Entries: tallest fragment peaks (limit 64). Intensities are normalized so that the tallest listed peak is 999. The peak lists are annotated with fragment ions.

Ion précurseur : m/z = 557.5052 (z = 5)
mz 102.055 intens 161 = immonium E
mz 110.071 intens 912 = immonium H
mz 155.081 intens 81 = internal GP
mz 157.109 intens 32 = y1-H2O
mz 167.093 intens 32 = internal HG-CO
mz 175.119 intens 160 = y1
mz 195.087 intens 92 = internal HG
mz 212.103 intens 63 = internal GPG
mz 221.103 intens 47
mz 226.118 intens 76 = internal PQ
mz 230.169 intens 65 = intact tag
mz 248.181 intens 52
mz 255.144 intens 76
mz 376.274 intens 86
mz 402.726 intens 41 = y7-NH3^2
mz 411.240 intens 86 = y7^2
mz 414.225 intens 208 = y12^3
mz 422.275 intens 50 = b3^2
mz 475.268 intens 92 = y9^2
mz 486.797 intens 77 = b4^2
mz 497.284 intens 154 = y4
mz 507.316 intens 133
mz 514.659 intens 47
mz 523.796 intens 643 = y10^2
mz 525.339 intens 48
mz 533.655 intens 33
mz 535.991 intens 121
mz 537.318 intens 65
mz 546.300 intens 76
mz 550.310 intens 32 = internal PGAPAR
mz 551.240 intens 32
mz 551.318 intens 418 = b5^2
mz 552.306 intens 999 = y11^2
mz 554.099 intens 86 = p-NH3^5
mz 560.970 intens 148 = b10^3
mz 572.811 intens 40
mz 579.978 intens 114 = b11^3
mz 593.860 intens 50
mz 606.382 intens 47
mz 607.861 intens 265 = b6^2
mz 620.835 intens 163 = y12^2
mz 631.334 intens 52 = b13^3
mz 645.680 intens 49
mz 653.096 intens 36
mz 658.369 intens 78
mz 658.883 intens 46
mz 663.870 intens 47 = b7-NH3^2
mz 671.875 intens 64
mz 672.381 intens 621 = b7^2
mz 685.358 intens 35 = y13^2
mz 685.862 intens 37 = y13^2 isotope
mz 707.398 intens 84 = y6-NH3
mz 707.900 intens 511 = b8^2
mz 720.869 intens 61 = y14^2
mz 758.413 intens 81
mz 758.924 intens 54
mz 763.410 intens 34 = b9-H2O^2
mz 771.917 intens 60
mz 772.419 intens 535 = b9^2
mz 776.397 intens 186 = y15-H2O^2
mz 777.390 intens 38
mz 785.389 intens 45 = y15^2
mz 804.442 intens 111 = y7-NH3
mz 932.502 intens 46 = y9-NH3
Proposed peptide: [+229.1629]-K[+229.1629]QQEELEAEHGPGAPARPPQR [very strong]
Modifications: a TMT 6/10/11-plex tag on the N-terminus and a TMT 6/10/11-plex tag on K1
Chemical formula: C114[13C]8H197N35[15N]2O37
Intensity explained: 84%
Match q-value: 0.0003
Stretches of unproven order: K1-Q3, P15-R17, P18-Q20

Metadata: The biological material was derived from Gallus gallus. Sample conditions: strain: specific-pathogen-free chicken; material: bursa of Fabricius; fraction: 5. The sample was digested using trypsin. Acquisition details: instrument Q Exactive Plus, fragmentation HCD.